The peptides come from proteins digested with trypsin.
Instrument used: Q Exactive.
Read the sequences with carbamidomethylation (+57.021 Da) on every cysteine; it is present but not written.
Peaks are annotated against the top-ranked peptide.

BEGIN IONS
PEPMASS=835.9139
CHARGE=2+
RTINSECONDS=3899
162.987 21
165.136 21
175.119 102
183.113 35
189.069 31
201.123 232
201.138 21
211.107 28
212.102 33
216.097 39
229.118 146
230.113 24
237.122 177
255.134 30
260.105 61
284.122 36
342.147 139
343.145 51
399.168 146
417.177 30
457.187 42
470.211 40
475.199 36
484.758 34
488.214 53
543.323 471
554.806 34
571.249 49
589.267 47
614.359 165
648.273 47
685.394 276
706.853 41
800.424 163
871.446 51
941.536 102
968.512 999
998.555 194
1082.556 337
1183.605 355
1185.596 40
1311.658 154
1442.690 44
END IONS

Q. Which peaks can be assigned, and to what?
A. 968.512: y10, 543.323: y5, 1183.605: y12, 1082.556: y11, 685.394: y7, 201.123: a2, 614.359: y6, 800.424: y8, 1311.658: y14, 229.118: b2, 399.168: b4-H2O, 342.147: b3-H2O, 175.119: y1, 260.105: MGA internal, 488.214: b5, 871.446: y9, 571.249: b6-H2O, 589.267: b6, 1442.690: y15, 470.211: b5-H2O, 216.097: TN internal, 284.122: PAD internal, 484.758: y10^2, 212.102: NP internal, 189.069: MG internal, 417.177: b4, 211.107: b2-H2O, 230.113: GAT internal

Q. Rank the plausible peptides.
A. EVMGATNPADAAPGTIR
Confidence: 99%

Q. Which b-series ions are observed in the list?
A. b2, b4, b5 and b6.

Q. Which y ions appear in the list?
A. y1, y5, y6, y7, y8, y9, y10, y11, y12, y14 and y15.

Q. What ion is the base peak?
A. The identity of the m/z 968.512 peak is y10: the last 10 residues (PADAAPGTIR), charge 1+.

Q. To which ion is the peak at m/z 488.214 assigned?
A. At m/z 488.214: b5, corresponding to the first 5 residues (EVMGA), charge 1+.